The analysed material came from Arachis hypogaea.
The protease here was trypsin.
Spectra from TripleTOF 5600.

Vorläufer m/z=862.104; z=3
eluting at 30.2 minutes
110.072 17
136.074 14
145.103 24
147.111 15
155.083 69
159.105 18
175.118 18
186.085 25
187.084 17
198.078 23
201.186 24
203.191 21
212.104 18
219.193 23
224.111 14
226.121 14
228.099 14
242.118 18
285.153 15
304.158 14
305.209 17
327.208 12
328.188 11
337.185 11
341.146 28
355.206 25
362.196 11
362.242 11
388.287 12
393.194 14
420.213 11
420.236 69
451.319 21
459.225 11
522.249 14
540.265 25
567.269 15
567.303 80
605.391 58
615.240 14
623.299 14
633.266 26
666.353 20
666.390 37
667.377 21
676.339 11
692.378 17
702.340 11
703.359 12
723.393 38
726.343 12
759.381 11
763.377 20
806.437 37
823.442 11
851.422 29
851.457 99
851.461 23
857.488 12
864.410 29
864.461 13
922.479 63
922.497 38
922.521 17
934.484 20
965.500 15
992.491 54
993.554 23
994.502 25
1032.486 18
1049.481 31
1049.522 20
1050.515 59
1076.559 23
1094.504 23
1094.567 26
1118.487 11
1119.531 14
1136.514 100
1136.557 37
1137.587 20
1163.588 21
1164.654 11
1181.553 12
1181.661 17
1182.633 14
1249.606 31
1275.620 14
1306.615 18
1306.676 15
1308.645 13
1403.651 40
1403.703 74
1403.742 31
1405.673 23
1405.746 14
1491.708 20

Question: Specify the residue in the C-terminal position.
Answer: Arginine (R)

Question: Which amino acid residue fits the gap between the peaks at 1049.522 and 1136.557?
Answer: It works out to 87.035, which fits serine (S) (residue mass 87.032).

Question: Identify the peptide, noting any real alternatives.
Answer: [iTRAQ8plex]-N[Deamidated]FVGQAATSPGISGQTIQESMR - 99%

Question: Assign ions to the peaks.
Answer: y1 +R at 175.12 | y3 +SM at 393.19 | y6 +IQE at 763.38 | y7 +T at 864.41 | y8 +Q at 992.49 | y9 +G at 1049.52 | y10 +S at 1136.56 | y11 +I at 1249.61 | y13 +PG at 1403.70 | y13++ at 702.34 | b1 +[iTRAQ8plex]-N[Deamidated] at 420.24 | b2 +F at 567.30 | b4 +VG at 723.39 | b5 +Q at 851.46 | b6 +A at 922.50 | b8 +AT at 1094.57 | y5-NH3 at 633.27 | y9-NH3 at 1032.49 | y10-NH3 at 1119.53 | b8-H2O at 1076.56 | b9-H2O at 1163.59 | internal VGQ at 285.15

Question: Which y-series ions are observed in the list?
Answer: y1, y3, y6, y7, y8, y9, y10, y11 and y13.